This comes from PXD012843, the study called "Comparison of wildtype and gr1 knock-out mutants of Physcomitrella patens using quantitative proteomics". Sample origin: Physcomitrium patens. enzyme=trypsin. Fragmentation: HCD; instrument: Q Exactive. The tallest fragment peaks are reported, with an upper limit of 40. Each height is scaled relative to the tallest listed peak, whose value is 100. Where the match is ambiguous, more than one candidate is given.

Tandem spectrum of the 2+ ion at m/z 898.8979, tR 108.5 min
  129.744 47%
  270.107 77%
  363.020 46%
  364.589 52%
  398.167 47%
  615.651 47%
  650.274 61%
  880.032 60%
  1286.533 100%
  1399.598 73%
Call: GPDGALDENDFTETSTK
Confidence in the match: uncertain, 60%
Measured neutral mass: 1795.781 Da
Matched peaks:
y11: 1286.533
y12: 1399.598
b3: 270.107
b5: 398.167